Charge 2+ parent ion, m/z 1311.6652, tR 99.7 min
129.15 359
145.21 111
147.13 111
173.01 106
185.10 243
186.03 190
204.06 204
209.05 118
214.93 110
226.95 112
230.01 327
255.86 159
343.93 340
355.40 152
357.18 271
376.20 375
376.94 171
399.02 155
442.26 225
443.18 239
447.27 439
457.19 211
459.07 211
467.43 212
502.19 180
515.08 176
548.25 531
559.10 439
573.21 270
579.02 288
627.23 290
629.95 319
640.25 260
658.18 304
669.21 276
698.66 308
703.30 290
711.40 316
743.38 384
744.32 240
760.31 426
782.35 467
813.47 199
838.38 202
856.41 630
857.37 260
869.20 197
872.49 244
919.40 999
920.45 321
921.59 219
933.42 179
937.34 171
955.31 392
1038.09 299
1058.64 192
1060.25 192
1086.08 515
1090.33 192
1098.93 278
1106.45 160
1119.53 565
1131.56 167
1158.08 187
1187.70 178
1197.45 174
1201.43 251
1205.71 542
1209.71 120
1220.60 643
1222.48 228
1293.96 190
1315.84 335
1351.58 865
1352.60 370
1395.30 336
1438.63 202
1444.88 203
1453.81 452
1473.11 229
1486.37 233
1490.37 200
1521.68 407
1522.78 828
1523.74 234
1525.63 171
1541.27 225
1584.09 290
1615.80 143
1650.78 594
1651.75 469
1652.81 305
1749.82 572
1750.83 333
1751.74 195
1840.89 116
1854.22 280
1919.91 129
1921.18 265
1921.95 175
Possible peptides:
1) VINDNFGIVEGLMTTVHAYTATQK, probability 99%
PTMs: none; Theoretical neutral mass: 2621.3159 Da; Precursor error: -0.0 ppm; Source protein: Glyceraldehyde-3-phosphate dehydrogenase (gapdh.L, Q8AY70); Protein positions: 161-184; Neutral mass: 2621.316 Da; Order taken from the database: V1-I2, N3-D4, N5-F6, G11-L12, T15-V16, T22-Q23
Fragment matches:
mz,ion
129.15,y1-H2O
147.13,y1
185.10,a2
376.20,y3
442.26,b4
447.27,y4
548.25,y5
703.30,b6
711.40,y6
743.38,b7-NH3
744.32,b7-NH3+i
760.31,b7
782.35,y7
856.41,b8-NH3
857.37,b8-NH3+i
919.40,y8
920.45,y8+i
1038.09,b19^2
1119.53,y10
1205.71,y22^2
1220.60,y11
1351.58,y12
1352.60,y12+i
1521.68,y14
1650.78,y15
1651.75,y15+i
1749.82,y16
1750.83,y16+i
1840.89,b17
1919.91,y18

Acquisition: The origin of the sample is Xenopus laevis. The peptides result from digestion with trypsin. Fragmentation: HCD; instrument: Orbitrap Fusion. Fragment tolerance: 0.5 m/z.